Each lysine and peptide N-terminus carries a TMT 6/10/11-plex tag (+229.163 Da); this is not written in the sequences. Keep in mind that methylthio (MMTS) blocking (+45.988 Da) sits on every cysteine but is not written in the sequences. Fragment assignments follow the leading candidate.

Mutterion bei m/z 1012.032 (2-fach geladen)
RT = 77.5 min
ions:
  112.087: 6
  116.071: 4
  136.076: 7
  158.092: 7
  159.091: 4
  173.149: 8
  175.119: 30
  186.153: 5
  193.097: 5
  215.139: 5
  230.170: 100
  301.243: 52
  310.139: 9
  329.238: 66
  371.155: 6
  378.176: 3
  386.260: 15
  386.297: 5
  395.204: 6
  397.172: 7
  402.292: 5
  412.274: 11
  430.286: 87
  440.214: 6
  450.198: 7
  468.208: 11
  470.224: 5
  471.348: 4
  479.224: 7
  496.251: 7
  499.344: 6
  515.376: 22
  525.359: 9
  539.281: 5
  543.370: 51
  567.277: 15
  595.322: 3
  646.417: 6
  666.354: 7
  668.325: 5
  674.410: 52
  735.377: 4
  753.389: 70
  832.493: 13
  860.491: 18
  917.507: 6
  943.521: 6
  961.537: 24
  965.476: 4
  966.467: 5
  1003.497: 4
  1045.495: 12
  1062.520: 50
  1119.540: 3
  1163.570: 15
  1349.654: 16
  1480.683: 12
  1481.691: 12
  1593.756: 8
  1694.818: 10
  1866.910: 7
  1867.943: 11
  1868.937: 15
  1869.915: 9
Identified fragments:
m/z 175.119: y1+ +R
m/z 395.204: y3+ +GY
m/z 496.251: y4+ +T
m/z 595.322: y5+ +V
m/z 666.354: y6+ +A
m/z 753.389: y7+ +S
m/z 965.476: y9+ +PD
m/z 1062.520: y10+ +P
m/z 1163.570: y11+ +T
m/z 1349.654: y12+ +W
m/z 1480.683: y13+ +M
m/z 1694.818: y15+ +TI
m/z 329.238: b1+ +V
m/z 430.286: b2+ +T
m/z 543.370: b3+ +I
m/z 674.410: b4+ +M
m/z 860.491: b5+ +W
m/z 961.537: b6+ +T
m/z 158.092: y1-NH3+
m/z 378.176: y3-NH3+
m/z 479.224: y4-NH3+
m/z 735.377: y7-H2O+
m/z 1045.495: y10-NH3+
m/z 412.274: b2-H2O+
m/z 525.359: b3-H2O+
m/z 943.521: b6-H2O+
m/z 301.243: a1+
m/z 402.292: a2+
m/z 515.376: a3+
m/z 646.417: a4+
m/z 832.493: a5+
m/z 215.139: int TI
m/z 310.139: int PPD
m/z 371.155: int PDSA
m/z 397.172: int PPDS
m/z 468.208: int PPDSA
m/z 470.224: int PDSAV
m/z 567.277: int PPDSAV
m/z 112.087: immonium R-NH3
m/z 136.076: immonium Y
m/z 159.091: immonium W
m/z 230.170: cleaved tag
m/z 1481.691: y13+ M+1
Hits: {"VTIMWTPPDSAVTGYR": "confident"}
PTMs: only the fixed ones | Theoretical neutral mass: 2022.0447 Da | Explained intensity: 86% | Bond coverage: 13 of 15 | Protein match: Fibronectin (FN1, Q28749) | Residues: 873-888 | Measured neutral mass: 2022.049 Da

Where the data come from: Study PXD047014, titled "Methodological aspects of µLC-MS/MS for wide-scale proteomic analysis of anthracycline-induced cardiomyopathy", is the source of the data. Organism of origin: Oryctolagus cuniculus. Protein cleavage by trypsin. Acquired on Q Exactive with HCD.